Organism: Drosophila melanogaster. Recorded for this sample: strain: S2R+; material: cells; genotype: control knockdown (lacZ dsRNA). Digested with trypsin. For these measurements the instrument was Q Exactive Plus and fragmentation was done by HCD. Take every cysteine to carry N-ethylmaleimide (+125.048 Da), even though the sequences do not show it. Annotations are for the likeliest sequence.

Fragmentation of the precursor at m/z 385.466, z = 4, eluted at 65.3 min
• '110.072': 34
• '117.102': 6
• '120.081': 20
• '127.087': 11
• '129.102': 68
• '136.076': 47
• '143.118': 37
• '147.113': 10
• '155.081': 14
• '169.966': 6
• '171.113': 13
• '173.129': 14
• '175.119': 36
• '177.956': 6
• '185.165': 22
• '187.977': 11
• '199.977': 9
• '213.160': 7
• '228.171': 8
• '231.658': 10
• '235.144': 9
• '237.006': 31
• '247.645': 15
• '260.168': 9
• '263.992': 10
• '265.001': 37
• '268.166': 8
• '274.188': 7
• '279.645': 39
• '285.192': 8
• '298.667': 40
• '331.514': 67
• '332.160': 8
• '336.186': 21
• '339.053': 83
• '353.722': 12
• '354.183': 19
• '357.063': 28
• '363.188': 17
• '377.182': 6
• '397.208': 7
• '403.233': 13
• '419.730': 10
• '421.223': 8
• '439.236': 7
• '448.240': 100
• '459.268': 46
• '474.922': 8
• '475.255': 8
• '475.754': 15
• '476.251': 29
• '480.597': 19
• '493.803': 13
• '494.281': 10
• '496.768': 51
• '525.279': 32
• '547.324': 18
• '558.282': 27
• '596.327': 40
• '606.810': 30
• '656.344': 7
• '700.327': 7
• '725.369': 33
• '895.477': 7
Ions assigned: [(175.119, "y1+ +R"), (274.188, "y2+ +V"), (459.268, "y4+ +GQ"), (596.327, "y5+ +H"), (298.667, "y5++"), (725.369, "y6+ +E"), (363.188, "y6++"), (419.730, "y7++ +I"), (895.477, "y8+ +G"), (448.240, "y8++"), (496.768, "y9++ +P"), (331.514, "y9+++"), (525.279, "y10++ +G"), (606.810, "y11++ +Y"), (656.344, "y12++ +V"), (480.597, "y13+++ +K"), (228.171, "b2+ +VK"), (547.324, "b5+ +VYG"), (354.183, "y6-H2O++"), (439.236, "y8-H2O++"), (127.087, "int GP-CO"), (143.118, "int GI-CO"), (155.081, "int GP"), (171.113, "int GI"), (268.166, "int PGI"), (397.208, "int PGIE"), (110.072, "H immonium"), (136.076, "Y immonium")]
Candidate: VKVYGPGIEHGQVR (secure)
Mods: none; Formula: C69H111N21O19; Bonds covered: 12 of 13; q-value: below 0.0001; Protein: Filamin-A (cher, Q9VEN1); Location: 1031-1044; Protein's organism: Drosophila melanogaster; Neutral mass: 1537.835 Da; Stretches of unproven order: G11-Q12